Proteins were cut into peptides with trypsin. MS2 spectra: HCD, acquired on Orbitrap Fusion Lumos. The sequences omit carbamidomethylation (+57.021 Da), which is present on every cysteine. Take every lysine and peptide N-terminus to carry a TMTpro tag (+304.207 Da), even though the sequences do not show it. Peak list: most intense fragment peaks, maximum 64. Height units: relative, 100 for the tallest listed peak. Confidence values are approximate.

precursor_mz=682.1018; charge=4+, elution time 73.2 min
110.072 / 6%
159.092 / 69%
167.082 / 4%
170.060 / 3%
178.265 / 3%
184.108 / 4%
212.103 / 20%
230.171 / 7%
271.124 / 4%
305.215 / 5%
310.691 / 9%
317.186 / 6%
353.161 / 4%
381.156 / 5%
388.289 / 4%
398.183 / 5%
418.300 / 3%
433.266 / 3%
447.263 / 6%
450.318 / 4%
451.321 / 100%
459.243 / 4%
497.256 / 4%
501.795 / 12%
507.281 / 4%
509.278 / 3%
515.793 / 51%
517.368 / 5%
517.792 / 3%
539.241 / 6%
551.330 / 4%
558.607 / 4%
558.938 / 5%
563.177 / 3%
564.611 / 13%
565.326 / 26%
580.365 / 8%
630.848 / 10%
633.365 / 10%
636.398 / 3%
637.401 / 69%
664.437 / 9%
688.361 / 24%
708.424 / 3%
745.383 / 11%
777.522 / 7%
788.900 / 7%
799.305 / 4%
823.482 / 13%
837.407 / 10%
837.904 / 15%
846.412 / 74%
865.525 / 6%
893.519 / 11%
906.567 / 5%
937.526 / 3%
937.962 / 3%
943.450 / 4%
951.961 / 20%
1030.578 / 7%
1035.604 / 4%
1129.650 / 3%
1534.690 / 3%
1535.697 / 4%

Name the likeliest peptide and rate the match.
1. RGDFIHVMDNSDPNWWK: confident, 99%

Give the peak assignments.
y1: 451.321
b12²⁺: 846.412
y2: 637.401
W immonium: 159.092
b6²⁺: 515.793
b7²⁺: 565.326
b9²⁺: 688.361
internal-PN: 212.103
b14²⁺: 951.961
b12-NH3²⁺: 837.904
y3: 823.482
b12³⁺: 564.611
b10²⁺: 745.383
b5: 893.519
b12-H2O²⁺: 837.407
b8²⁺: 630.848
b3: 633.365
y2-NH3²⁺: 310.691
b6: 1030.578
b11²⁺: 788.900
b3²⁺: 317.186
b5²⁺: 447.263
H immonium: 110.072
a5: 865.525
intact tag: 305.215
internal-PNW: 398.183
b10³⁺: 497.256
b9³⁺: 459.243
internal-PN-CO: 184.108
b14-NH3²⁺: 943.450
b6-NH3²⁺: 507.281
y4: 937.526
y5²⁺: 517.792
b7: 1129.650
y5-NH3²⁺: 509.278

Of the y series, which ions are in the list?
y1, y2, y3, y4 and y5.

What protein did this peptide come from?
Growth factor receptor-bound protein 2 (Grb2, Q60631), residues 179 to 195.